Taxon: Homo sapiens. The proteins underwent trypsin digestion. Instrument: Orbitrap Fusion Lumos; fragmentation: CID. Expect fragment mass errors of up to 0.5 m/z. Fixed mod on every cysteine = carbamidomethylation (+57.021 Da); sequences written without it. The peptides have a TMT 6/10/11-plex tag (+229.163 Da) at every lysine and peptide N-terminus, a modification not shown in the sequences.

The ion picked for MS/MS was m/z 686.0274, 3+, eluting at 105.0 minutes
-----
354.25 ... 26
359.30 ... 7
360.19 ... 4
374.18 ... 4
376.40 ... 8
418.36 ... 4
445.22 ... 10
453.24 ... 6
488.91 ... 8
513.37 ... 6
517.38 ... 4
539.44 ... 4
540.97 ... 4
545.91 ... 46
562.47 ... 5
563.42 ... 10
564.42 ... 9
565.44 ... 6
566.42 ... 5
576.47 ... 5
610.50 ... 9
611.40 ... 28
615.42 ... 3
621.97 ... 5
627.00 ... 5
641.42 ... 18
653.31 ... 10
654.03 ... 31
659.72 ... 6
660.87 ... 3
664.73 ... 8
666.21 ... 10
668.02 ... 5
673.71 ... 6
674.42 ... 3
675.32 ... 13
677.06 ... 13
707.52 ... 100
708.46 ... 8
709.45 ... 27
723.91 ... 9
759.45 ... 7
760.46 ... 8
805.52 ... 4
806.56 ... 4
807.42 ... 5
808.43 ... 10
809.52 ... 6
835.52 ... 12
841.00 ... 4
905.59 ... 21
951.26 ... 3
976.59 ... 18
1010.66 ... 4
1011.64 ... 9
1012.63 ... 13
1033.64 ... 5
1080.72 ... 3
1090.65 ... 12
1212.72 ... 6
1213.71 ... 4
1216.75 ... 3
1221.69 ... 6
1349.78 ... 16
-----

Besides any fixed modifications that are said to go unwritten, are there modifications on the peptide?
No, nothing to report.

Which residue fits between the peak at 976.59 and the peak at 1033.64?
The match is glycine (G): gap 57.05, residue mass 57.02.

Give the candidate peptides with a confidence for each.
- GMYQPVAGGMQPPPLQR	very high

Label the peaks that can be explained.
513.37 = y4, 610.50 = y5 +P, 707.52 = y6 +P, 354.25 = y6++, 835.52 = y7 +Q, 1080.72 = y10 +GGM, 540.97 = y10++, 576.47 = y11++ +A, 674.42 = y13++ +PV, 418.36 = b2 +GM, 709.45 = b4 +YQ, 905.59 = b6 +PV, 976.59 = b7 +A, 1033.64 = b8 +G, 517.38 = b8++, 1090.65 = b9 +G, 545.91 = b9++, 1221.69 = b10 +M, 611.40 = b10++, 1349.78 = b11 +Q, 675.32 = b11++, 723.91 = b12++ +P, 563.42 = b3-H2O, 708.46 = y6 M+1

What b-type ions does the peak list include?
b2, b4, b6, b7, b8, b9, b10, b11 and b12.